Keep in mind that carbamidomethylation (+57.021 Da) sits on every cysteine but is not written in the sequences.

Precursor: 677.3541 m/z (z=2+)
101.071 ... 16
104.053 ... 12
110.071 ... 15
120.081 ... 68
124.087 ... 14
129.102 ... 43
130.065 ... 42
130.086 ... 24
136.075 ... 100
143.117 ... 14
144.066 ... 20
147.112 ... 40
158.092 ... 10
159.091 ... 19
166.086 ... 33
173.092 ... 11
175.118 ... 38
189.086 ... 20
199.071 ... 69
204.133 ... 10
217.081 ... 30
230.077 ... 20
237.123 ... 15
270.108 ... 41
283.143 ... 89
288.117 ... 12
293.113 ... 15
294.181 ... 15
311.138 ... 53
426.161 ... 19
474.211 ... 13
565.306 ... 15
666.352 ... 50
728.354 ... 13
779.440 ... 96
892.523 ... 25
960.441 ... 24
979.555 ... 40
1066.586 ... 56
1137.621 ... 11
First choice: DTASSILTYQVR (confidence 99%)
Elemental formula: C58H96N16O21
Calculated mass: 1352.6936 Da
Mass error: +0.0 ppm
Intensity explained: 50%
Bond coverage: 8 of 11
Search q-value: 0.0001
Source protein: Dystonin (Dst, A0A8I5ZQD4)
Residues: 1986-1997
Fragment annotation: y1 +R (175.118), y4 +YQV (565.306), y5 +T (666.352), y6 +L (779.440), y7 +I (892.523), y8 +S (979.555), y9 +S (1066.586), y10 +A (1137.621), b2 +DT (217.081), b3 +A (288.117), y1-NH3 (158.092), b2-H2O (199.071), b3-H2O (270.108), a2 (189.086), int TA (173.092), immonium Q (101.071), immonium Y (136.075)

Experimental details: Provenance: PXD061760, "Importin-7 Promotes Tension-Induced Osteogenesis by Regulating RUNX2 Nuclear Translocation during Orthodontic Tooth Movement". The sample derives from Rattus norvegicus. Proteins were proteolysed with trypsin. Spectra were acquired on Q Exactive. Where isotope peaks gave a fragment's charge, it was converted to its singly charged m/z.